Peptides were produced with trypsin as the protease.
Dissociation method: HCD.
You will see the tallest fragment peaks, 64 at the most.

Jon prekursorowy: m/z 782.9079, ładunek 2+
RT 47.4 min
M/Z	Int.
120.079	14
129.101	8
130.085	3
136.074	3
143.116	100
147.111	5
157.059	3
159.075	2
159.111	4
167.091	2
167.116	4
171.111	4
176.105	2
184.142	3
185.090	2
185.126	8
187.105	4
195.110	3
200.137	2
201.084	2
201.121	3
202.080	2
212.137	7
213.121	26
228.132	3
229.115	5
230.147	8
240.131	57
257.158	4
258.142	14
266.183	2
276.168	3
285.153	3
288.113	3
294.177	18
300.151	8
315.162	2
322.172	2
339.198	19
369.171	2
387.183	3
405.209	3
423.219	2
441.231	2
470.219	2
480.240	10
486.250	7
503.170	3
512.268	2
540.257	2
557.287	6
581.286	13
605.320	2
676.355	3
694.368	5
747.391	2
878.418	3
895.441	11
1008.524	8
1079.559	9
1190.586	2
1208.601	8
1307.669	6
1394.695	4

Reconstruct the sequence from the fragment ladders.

A neutral mass of 1563.801 Da follows from the precursor at m/z 782.9079 with charge 2+.

Here is the y series, read from the C-terminus and starting from water plus a proton (19.018):
y1 147.111: +128.093 = K
y2 294.177: +147.066 = F
y3 423.219: +129.042 = E
y4 480.240: +57.021 = G
y5 581.286: +101.046 = T
y6 694.368: +113.082 = L/I
y8 895.441: +201.073 = a gap that may be N + S (this step gives no order)
y9 1008.524: +113.083 = L/I
y10 1079.559: +71.035 = A
y11 1208.601: +129.042 = E
y12 1307.669: +99.068 = V
y13 1394.695: +87.026 = S
MH+ - last y ion: 170.11 = L/I with the terminal +57.02

Reading the b ions from the N-terminus, with a proton (1.007) as the start:
b1 171.111: +170.104 = L/I with the terminal +57.02
b2 258.142: +87.031 = S
b4 486.250: +228.108 = a gap that may be D + L/I, or E + V, or M + P (this step gives no order)
b5 557.287: +71.037 = A

That gives (cam)-LSVEAL(201.073 Da)LTGEFK; these steps do not settle the rest. Mass does not tell L from I, so L stands for either.

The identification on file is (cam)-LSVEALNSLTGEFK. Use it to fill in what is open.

The gap of 201.073 is NS, calculated 201.075.
Calculated mass 1563.814 Da; observed 1563.801 Da.

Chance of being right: 85%
Annotation: F immonium at 120.079 | y(1)-H2O at 129.101 | y(1)-NH3 at 130.085 | a(1) at 143.116 | y(1) at 147.111 | internal TG at 159.075 | internal SV-CO at 159.111 | b(1) at 171.111 | internal AL at 185.126 | internal SV at 187.105 | internal LN-CO at 200.137 | internal EA at 201.084 | internal SL at 201.121 | internal NS at 202.080 | internal LN at 228.132 | internal VE at 229.115 | a(2) at 230.147 | b(2)-H2O at 240.131 | b(2) at 258.142 | y(2)-H2O at 276.168 | internal TGE at 288.113 | y(2) at 294.177 | internal VEA at 300.151 | internal LNS at 315.162 | b(3)-H2O at 339.198 | internal SVEA at 387.183 | y(3)-H2O at 405.209 | y(3) at 423.219 | y(4) at 480.240 | b(4) at 486.250 | b(5) at 557.287 | y(5) at 581.286 | y(6)-H2O at 676.355 | y(6) at 694.368 | y(8)-NH3 at 878.418 | y(8) at 895.441 | y(9) at 1008.524 | y(10) at 1079.559 | y(11)-H2O at 1190.586 | y(11) at 1208.601 | y(12) at 1307.669 | y(13) at 1394.695